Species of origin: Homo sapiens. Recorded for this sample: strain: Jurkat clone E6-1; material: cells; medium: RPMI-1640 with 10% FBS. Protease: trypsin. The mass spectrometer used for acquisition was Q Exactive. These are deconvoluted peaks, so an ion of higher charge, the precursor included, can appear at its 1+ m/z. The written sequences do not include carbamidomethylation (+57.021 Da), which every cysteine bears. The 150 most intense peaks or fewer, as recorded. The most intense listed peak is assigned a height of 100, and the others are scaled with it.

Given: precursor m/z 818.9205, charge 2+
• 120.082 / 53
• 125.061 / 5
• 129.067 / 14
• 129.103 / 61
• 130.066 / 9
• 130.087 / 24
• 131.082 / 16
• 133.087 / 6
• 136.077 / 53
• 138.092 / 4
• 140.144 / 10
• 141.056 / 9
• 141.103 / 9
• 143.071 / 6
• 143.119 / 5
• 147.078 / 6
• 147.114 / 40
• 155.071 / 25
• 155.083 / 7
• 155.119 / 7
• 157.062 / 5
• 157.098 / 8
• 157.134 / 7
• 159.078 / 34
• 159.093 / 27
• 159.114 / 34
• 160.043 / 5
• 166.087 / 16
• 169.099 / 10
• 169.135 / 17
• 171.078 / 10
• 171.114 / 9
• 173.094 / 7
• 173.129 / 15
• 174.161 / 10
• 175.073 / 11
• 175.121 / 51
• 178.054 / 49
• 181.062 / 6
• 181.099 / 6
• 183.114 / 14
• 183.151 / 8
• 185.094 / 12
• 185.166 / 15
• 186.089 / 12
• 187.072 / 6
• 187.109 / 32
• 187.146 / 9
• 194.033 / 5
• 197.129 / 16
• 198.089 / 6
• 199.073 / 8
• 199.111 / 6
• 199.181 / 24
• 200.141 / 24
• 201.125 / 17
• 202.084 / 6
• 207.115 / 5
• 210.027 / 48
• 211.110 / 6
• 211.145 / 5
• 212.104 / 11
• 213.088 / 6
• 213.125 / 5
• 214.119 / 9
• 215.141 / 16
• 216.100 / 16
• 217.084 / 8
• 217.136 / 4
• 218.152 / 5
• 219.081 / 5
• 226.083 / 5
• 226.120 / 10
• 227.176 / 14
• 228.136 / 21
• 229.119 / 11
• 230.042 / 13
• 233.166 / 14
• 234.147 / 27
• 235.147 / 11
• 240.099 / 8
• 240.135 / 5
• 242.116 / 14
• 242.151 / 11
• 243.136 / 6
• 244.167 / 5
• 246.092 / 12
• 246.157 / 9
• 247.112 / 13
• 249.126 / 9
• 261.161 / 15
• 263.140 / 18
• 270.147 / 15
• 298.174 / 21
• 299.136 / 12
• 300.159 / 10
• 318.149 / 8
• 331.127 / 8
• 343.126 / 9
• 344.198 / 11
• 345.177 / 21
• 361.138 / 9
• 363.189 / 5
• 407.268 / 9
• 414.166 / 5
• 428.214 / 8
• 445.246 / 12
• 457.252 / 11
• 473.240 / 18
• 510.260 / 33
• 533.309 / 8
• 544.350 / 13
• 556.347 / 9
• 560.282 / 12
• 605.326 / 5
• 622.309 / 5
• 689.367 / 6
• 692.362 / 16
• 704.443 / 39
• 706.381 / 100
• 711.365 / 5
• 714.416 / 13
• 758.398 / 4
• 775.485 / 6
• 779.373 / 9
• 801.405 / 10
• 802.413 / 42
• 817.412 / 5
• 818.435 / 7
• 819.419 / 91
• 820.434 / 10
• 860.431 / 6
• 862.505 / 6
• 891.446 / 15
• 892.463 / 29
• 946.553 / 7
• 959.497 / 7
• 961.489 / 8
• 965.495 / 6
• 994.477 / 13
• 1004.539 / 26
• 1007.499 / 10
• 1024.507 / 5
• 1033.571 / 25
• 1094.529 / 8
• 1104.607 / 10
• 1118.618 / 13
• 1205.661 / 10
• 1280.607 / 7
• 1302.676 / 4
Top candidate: SVMNTAGNSAPSLFLK 99%
PTMs: none; Backbone bonds with an ion: 10 of 15; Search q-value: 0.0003; Source protein: CCR4-NOT transcription complex subunit 10 (CNOT10, Q9H9A5); Taxon: Homo sapiens; Observed mass: 1635.826 Da; Residues whose order the peaks leave open: S1-V2, G7-N8, P11-L13, F14-L15
Peaks accounted for:
| m/z | ion |
|---|---|
| 120.08 | imm. F |
| 129.10 | y1-H2O |
| 130.09 | y1-NH3 |
| 147.11 | y1 |
| 159.11 | a2 |
| 169.10 | b2-H2O |
| 187.11 | b2 |
| 318.15 | b3 |
| 407.27 | y3 |
| 704.44 | y6 |
| 775.49 | y7 |
| 862.51 | y8 |
| 1033.57 | y10 |
| 1104.61 | y11 |
| 1205.66 | y12 |
| 1302.68 | y13-NH3 |